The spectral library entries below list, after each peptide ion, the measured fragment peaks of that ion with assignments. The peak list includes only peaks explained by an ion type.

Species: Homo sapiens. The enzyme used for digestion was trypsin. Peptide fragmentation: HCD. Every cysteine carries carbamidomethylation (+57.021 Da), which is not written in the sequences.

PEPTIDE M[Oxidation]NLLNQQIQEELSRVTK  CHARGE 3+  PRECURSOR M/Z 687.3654
101.071   380 [immonium Q]; 102.056   279 [immonium E]
129.102   607 [y_1-H2O+]; 130.086   194 [y_1-NH3+]
147.112   613 [y_1+]; 198.087   336 [b_2-CH4SO+]
245.058   154 [b_2-NH3+]; 262.085   873 [b_2+]
375.169   938 [b_3+]; 545.297   148 [y_9++]
681.686   156 [prec-NH3+++]; 703.444   193 [y_6+]
721.381   191 [y_12-NH3++]; 778.413   174 [y_13-NH3++]
786.920   633 [y_13++]; 787.424   1000 [y_13++ iso1]
832.490   316 [y_7+]; 843.463   876 [y_14++]
899.997   545 [y_15++]; 957.029   165 [y_16++]
961.523   529 [y_8+]; 1071.561   150 [y_9-H2O+]
1072.560   193 [y_9-NH3+]; 1089.582   826 [y_9+]
1202.665   362 [y_10+]
Assignment confidence: firm

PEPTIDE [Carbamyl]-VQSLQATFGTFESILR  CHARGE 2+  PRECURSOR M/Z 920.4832
101.071   190 [immonium Q]; 115.086   86 [a_1+]
120.081   57 [immonium F]; 143.081   141 [b_1+]
175.118   176 [y_1+]; 198.087   128 [internal-QS-H2O]
216.097   84 [internal-QS]; 242.149   52 [internal-LQ]
271.139   397 [b_2+]; 288.202   148 [y_2+]
311.170   79 [internal-QSL-H2O]; 329.181   97 [internal-QSL]
340.160   1000 [b_3-H2O+]; 358.171   389 [b_3+]
453.244   697 [b_4-H2O+]; 457.239   76 [internal-QSLQ]
471.255   255 [b_4+]; 488.319   178 [y_4+]
599.311   49 [b_5+]; 617.362   86 [y_5+]
670.350   222 [b_6+]; 753.386   71 [b_7-H2O+]
764.429   99 [y_6+]; 840.439   55 [y_15-H2O++]
865.477   95 [y_7+]; 922.496   471 [y_8+]
1069.564   283 [y_9+]; 1170.612   336 [y_10+]
1223.638   61 [y_11-H2O+]; 1241.649   351 [y_11+]
1351.700   52 [y_12-H2O+]; 1352.689   82 [y_12-NH3+]
1369.709   337 [y_12+]; 1569.827   59 [y_14+]
Assignment confidence: firm

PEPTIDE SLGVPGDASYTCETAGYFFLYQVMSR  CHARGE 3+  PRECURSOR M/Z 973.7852
201.124   330 [b_2+]; 228.134   199 [internal-QV]
258.145   767 [b_3+]; 262.151   315 [y_2+]
267.149   90 [internal-FF-CO]; 295.144   90 [internal-FF]
329.219   571 [a_4+]; 341.146   97 [internal-PGDA]
357.214   472 [b_4+]; 393.192   307 [y_3+]
492.261   274 [y_4+]; 620.319   453 [y_5+]
783.383   1000 [y_6+]; 896.467   625 [y_7+]
1043.537   861 [y_8+]; 1190.606   789 [y_9+]
1282.069   163 [y_22++]; 1353.669   173 [y_10+]
1410.691   619 [y_11+]; 1481.728   172 [y_12+]
1566.677   194 [b_16+]; 1582.774   110 [y_13+]
Assignment confidence: firm